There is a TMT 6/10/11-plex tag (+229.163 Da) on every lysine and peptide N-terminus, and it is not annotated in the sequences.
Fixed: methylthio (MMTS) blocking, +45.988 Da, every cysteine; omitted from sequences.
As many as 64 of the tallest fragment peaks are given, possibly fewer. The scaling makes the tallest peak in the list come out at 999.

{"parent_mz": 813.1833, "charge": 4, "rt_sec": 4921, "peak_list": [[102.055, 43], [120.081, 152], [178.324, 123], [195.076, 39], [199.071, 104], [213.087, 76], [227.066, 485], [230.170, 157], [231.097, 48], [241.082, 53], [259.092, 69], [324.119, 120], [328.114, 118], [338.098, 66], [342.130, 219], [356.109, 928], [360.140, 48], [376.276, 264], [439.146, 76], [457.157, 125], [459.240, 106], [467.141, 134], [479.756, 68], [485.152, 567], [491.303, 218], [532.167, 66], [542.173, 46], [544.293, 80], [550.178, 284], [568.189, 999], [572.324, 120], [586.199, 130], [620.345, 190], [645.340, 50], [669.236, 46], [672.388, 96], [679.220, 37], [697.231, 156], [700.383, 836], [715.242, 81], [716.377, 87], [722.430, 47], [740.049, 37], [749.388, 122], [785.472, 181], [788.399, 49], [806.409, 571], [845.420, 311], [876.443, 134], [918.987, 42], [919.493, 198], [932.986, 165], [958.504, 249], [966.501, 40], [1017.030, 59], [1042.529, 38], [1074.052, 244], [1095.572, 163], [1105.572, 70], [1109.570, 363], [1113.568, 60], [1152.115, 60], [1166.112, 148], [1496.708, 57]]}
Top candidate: AQDTAELFFEDVRLPANALLGEEN(deam)K (confident)
Chemical formula: C139[13C]8H231N33[15N]2O47; Mass error: +2.2 ppm; Backbone bonds with an ion: 18 of 24; Protein: Long-chain specific acyl-CoA dehydrogenase, mitochondrial (Acadl, P51174); Taxon: Mus musculus; Order taken from the database: A1-D3, F9-D11, V12-R13, P15-A16
Assignments: 102.055 -> imm. E; 120.081 -> imm. F; 230.170 -> whole tag; 376.276 -> y1; 491.303 -> y2; 544.293 -> b3; 620.345 -> y3; 645.340 -> b4; 716.377 -> b5; 749.388 -> y4; 788.399 -> y5-H2O; 806.409 -> y5; 845.420 -> b6; 876.443 -> b13(2+); 919.493 -> y6; 932.986 -> b14(2+); 958.504 -> b7; 1017.030 -> b16(2+); 1074.052 -> b17(2+); 1105.572 -> b8; 1109.570 -> b18(2+); 1166.112 -> b19(2+); 1496.708 -> b11

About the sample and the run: The analysed material came from Mus musculus. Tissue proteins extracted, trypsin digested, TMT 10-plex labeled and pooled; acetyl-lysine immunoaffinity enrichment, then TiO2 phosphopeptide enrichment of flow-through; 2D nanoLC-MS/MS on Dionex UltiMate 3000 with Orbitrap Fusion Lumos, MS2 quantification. Sample details: strain: C57BL/6J; material: quadriceps muscle; extract: TiO2 phosphopeptide enrichment (acetyl-lysine flow-through); sex: male; mixed groups: young, aged, aged + Corylin, pooled reference. The proteins underwent trypsin digestion. Run on Orbitrap Fusion Lumos.